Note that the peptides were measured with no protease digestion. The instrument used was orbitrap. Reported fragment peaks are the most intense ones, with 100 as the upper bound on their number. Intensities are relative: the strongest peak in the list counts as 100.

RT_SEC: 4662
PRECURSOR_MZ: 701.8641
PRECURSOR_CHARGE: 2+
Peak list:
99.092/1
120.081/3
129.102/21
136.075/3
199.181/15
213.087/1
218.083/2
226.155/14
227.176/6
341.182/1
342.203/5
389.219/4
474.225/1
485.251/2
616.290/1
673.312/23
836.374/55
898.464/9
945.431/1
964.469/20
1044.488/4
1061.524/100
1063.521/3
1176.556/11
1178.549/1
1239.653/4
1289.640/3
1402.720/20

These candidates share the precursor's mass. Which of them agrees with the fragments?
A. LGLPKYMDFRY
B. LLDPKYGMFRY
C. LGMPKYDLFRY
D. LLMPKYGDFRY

Option B: LLDPKYGMFRY. Ion types: b and y; matched: 2 for A, 10 for B, 2 for C and 4 for D.

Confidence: 0.99
Labelled peaks:
485.251: y3
616.290: y4
673.312: y5
836.374: y6
964.469: y7
1061.524: y8
1176.556: y9
1289.640: y10
227.176: b2
342.203: b3
474.225: y7-NH3^2
1044.488: y8-NH3
199.181: a2
1402.720: prec
213.087: int. DP
226.155: int. PK
341.182: int. DPK
389.219: int. PKY
120.081: immonium F
136.075: immonium Y